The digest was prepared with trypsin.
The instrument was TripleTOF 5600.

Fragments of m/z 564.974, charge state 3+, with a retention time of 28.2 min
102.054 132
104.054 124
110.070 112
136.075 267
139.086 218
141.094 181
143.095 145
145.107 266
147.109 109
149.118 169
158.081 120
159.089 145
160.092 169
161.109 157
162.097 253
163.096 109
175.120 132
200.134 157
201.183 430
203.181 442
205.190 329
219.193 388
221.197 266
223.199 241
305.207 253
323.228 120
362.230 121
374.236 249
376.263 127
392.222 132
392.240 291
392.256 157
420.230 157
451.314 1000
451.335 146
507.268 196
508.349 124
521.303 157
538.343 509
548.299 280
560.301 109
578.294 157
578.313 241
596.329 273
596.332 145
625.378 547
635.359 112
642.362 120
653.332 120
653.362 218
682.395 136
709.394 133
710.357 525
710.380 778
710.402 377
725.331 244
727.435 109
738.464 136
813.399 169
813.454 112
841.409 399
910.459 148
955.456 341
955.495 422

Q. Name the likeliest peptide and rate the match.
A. (itraq8)-SFGGGMNLSSK(itraq8) (prob. 99%)

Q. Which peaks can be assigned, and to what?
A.
  451.314 y1
  538.343 y2
  625.378 y3
  738.464 y4
  392.240 b1
  596.332 b3
  653.362 b4
  710.380 b5
  841.409 b6
  955.456 b7
  521.303 b2-H2O
  578.313 b3-H2O
  104.054 imm M

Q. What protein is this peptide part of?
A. Mitochondrial-processing peptidase subunit beta (PMPCB, A0ABI7XW26), residues 326 to 336.

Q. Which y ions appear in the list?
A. y1, y2, y3 and y4.

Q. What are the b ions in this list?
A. b1, b3, b4, b5, b6 and b7.